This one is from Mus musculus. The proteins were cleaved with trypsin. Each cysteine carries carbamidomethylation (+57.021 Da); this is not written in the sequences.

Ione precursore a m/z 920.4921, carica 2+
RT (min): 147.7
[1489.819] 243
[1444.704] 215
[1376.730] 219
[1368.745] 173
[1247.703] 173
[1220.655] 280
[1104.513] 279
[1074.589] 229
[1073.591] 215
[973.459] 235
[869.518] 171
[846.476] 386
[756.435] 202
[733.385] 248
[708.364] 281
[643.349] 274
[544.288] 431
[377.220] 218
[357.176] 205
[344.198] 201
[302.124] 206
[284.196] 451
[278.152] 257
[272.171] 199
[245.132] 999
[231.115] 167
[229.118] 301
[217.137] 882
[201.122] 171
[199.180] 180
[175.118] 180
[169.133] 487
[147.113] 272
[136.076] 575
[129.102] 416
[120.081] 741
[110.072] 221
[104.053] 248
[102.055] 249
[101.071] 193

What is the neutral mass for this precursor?
1838.970 Da [(m/z − 1.00728) × 2].

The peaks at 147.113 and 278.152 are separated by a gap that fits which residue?
Gap 131.039: methionine (M), residue mass 131.040.

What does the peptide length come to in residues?
Length: 15 residues.

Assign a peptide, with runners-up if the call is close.
1) LMVEFFNILNEIVMK [confident]

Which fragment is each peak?
imm. E 102.06; imm. M 104.05; imm. F 120.08; y1-H2O 129.10; y1 147.11; int VE-CO 201.12; a2 217.14; int VE 229.12; int MV 231.12; b2 245.13; y2 278.15; b3 344.20; int LNE 357.18; y3 377.22; y6 733.39; y7 846.48; y9 1073.59; y9 isotope 1074.59; y10 1220.66

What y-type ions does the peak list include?
y1, y2, y3, y6, y7, y9 and y10.

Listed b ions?
b2 and b3.

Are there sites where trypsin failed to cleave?
No missed sites.

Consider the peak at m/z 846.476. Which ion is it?
m/z: 846.476 | Ion: y7 | Description: the last 7 residues (LNEIVMK), charge 1+